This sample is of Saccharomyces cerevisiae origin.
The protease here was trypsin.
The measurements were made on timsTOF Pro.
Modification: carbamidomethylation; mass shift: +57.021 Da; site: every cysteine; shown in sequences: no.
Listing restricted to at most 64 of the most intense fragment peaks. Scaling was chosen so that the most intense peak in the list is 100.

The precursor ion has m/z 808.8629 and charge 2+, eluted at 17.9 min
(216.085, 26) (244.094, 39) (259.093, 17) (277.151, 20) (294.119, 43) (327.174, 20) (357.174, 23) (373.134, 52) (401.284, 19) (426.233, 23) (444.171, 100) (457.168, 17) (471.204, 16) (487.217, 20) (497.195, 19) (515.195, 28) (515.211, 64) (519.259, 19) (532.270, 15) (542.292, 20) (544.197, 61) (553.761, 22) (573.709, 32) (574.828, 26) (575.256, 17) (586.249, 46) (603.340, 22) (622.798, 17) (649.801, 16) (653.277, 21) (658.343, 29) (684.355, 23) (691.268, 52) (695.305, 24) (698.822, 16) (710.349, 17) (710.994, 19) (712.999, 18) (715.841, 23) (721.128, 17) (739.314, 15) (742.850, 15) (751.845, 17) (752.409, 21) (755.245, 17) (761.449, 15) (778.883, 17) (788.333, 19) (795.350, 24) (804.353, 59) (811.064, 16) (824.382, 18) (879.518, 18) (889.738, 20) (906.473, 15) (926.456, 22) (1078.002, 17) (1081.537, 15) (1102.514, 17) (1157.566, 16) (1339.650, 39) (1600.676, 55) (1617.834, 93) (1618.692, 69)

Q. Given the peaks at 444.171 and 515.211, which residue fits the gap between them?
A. The gap equals 71.040 and corresponds to alanine (A), which has a residue mass of 71.037.

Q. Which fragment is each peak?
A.
457.17 y4
544.20 y5 +S
691.27 y6 +F
804.35 y7 +L
1102.51 y10 +ANI
622.80 y12^2 +AA
751.85 y14^2 +EE
244.09 b2 +NE
373.13 b3 +E
444.17 b4 +A
515.21 b5 +A
586.25 b6 +A
926.46 b9 +NIL
742.85 y14-H2O^2
497.20 b5-H2O
795.35 b8-H2O
487.22 a5

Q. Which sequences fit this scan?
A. NEEAAANILFSDHAD (confident)

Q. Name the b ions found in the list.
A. b2, b3, b4, b5, b6 and b9.

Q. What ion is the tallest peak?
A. m/z 444.171 is identified as b4, representing the first 4 residues (NEEA), charge 1+.

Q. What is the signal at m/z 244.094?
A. The identity of the m/z 244.094 peak is b2: the first 2 residues (NE), charge 1+.